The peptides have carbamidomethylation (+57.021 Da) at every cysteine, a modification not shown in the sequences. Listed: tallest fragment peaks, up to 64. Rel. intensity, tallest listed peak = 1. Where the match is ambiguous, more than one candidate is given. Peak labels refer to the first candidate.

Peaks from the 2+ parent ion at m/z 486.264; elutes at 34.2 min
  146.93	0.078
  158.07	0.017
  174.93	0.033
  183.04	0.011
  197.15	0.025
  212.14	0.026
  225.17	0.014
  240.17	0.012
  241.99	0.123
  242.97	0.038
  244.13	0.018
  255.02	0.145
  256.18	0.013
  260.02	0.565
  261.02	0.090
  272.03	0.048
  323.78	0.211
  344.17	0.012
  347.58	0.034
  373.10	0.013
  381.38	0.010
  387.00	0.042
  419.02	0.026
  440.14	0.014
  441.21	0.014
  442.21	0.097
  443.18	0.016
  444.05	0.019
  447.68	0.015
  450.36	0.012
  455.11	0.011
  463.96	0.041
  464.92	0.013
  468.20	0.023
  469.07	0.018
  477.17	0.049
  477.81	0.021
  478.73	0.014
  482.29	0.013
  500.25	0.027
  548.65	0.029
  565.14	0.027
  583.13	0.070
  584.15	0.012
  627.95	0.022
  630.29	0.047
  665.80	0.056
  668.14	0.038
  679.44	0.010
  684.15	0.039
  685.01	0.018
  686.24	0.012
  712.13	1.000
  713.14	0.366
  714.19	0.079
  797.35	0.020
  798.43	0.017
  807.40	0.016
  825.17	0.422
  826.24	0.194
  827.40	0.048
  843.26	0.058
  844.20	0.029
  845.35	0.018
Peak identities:
ion	m/z
y1 +K	146.93
y2 +L	260.02
y5^2+ +RTE	323.78
b5	583.13
b6 +E	712.13
b7 +L	825.17
y2-18	241.99
y7-17	843.26
b5-18	565.14
a6	684.15
precursor-18^2+	477.17
b5 isotope	584.15
b6 isotope	713.14
b7 isotope	826.24
y7-17 isotope	844.20
Putative peptide: (pyro)-QVDRTELK
Estimated confidence: 0.95
PTMs: cyclisation to pyroglutamate on the N-terminus; Elemental formula: C41H70N12O15; Share of listed intensity explained: 70%; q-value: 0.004; Precursor neutral mass: 970.513 Da

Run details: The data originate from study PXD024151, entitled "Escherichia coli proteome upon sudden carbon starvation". This one is from Escherichia coli. Sample conditions: material: cells. Digestion enzyme: trypsin. Fragmentation: CID; instrument: LTQ Orbitrap Elite. Fragments were measured at unit resolution, so match them within 0.5 m/z.